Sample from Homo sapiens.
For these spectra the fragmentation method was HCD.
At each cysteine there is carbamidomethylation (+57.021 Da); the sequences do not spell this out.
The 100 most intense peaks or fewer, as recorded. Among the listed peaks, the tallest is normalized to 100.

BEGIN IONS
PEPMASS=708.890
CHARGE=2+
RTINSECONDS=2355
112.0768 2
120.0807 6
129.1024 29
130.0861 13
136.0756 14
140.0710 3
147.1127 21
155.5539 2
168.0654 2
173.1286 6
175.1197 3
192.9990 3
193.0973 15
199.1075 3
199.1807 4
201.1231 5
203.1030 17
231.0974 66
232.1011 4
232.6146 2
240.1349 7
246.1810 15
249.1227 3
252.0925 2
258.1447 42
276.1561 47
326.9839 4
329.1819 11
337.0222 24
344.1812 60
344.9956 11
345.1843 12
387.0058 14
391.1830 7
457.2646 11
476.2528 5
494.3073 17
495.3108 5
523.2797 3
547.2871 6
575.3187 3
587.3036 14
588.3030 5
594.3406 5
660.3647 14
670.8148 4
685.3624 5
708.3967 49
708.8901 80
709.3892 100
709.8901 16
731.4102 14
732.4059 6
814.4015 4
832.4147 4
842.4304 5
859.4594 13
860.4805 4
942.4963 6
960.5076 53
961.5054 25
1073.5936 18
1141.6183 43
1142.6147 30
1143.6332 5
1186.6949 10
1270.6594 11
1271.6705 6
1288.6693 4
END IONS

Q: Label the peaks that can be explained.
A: y1 +K 147.1127, y2 +E 276.1561, y3 +D 391.1830, y4 +R 547.2871, y5 +L 660.3647, y6 +A 731.4102, y7 +Q 859.4594, y8 +T 960.5076, y9 +I 1073.5936, y10 +L 1186.6949, b2 +TE 231.0974, b3 +L 344.1812, b4 +I 457.2646, b10 1141.6183, b11 +E 1270.6594, y1-H2O 129.1024, y1-NH3 130.0861, y2-H2O 258.1447, y7-NH3 842.4304, y8-H2O 942.4963, a2 203.1030, precursor++ 708.8901, b2 isotope 232.1011, b3 isotope 345.1843, precursor++ isotope 709.3892, precursor++ 2nd isotope 709.8901, y8 isotope 961.5054, b10 isotope 1142.6147, b11 isotope 1271.6705

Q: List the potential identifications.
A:
* TELITQALRDEK, probability 99%

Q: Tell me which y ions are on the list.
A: y1, y2, y3, y4, y5, y6, y7, y8, y9 and y10.

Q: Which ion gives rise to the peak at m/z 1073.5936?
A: m/z 1073.5936 = y9; the last 9 residues (ITQALRDEK), charge 1+.

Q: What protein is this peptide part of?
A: Sorting nexin-15 (SNX15, Q9NRS6), residues 273 to 284.